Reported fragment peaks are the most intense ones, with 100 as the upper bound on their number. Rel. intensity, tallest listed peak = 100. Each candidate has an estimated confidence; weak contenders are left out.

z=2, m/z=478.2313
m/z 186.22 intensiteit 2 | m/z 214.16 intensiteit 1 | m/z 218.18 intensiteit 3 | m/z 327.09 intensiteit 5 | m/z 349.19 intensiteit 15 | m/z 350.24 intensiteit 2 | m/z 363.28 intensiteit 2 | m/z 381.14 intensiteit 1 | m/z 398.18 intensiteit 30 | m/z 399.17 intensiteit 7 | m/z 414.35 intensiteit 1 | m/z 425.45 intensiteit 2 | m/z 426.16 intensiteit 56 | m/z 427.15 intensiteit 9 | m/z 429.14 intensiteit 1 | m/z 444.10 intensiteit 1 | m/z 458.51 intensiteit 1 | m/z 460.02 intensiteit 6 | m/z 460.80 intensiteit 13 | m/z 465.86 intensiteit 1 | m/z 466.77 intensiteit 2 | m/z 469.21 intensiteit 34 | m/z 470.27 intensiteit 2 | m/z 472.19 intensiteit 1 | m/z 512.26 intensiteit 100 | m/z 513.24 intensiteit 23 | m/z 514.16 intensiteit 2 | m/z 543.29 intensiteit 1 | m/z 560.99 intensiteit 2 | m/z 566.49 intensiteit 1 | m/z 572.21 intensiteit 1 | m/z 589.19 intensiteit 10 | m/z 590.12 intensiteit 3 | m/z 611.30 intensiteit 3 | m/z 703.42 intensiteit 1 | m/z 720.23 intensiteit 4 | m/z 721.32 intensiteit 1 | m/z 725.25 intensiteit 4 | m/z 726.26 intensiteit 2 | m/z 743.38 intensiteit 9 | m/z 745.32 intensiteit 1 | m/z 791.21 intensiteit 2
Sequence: ETNVYMAK
Match probability: 0.99
Formula: C41H66N10O14S
Calculated monoisotopic mass: 954.4481 Da
Error: -0.0 ppm
Protein: 14-3-3 domain-containing protein (KP509_31G032200, A0A8T2QWU1)
Species: Ceratopteris richardii
Precursor neutral mass: 954.448 Da
Ions assigned: 218.18 y2+; 327.09 b3-H2O+; 349.19 y3+; 350.24 y3+ isotope; 363.28 y6++; 426.16 b4-H2O+; 469.21 p-H2O++; 512.26 y4+; 513.24 y4+ isotope; 589.19 b5-H2O+; 590.12 b5-H2O+ isotope; 611.30 y5+; 720.23 b6-H2O+; 725.25 y6+; 726.26 y6+ isotope; 791.21 b7-H2O+

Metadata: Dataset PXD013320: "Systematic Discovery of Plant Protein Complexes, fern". Biological source: Ceratopteris richardii. Recorded for this sample: run type: fraction series; material: frond extract; extract: native extract, size exclusion chromatography. Digestion: trypsin. Instrument for these spectra: Orbitrap Fusion. Expect fragment mass errors of up to 0.5 m/z.